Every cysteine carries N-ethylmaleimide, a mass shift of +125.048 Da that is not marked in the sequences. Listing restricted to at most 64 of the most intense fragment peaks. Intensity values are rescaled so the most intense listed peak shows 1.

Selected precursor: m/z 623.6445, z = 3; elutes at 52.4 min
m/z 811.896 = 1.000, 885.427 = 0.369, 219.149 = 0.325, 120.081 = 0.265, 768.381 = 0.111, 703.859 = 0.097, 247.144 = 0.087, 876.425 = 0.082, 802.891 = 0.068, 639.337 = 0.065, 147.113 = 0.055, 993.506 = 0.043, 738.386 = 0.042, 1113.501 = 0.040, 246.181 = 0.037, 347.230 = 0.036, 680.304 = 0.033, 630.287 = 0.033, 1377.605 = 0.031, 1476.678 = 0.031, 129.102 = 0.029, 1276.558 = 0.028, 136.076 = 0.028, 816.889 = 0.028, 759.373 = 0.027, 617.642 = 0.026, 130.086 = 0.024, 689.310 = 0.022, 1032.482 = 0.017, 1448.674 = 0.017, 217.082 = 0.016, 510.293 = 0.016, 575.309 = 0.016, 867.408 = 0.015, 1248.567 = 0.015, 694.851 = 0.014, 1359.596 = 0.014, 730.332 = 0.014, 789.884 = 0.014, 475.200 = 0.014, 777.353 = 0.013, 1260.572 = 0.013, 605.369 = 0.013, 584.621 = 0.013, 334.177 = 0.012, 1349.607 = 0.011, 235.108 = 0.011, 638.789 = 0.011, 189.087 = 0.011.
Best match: VFSEEQRPGTPMYTVK
How sure: firm
PTMs: none | Precursor mass error: -1.2 ppm | Bonds covered: 12 of 15 | Neutral mass: 1867.912 Da | Residues the ladder does not order: P8-T10, P11-M12
Peak assignments:
  811.896 y14++
  885.427 y15++
  219.149 a2+
  120.081 imm F
  768.381 y13++
  703.859 y12++
  247.144 b2+
  876.425 b7+
  802.891 y14-H2O++
  639.337 y11++
  147.113 y1+
  993.506 y9+
  738.386 y6+
  246.181 y2+
  347.230 y3+
  129.102 y1-H2O+
  136.076 imm Y
  759.373 y13-H2O++
  617.642 p-H2O+++
  130.086 y1-NH3+
  217.082 int(SE)
  510.293 y4+
  575.309 y10++
  694.851 y12-H2O++
  334.177 b3+
  235.108 int(FS)
  189.087 int(SE-CO)

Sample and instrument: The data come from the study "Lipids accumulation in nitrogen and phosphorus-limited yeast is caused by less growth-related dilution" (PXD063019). Species listed for the study: Yarrowia lipolytica and Rhodotorula toruloides. Sample conditions: strain: IFO0880; material: cells; method: label-free data-dependent acquisition, Orbitrap Fusion Lumos. Protease: trypsin. These are HCD spectra.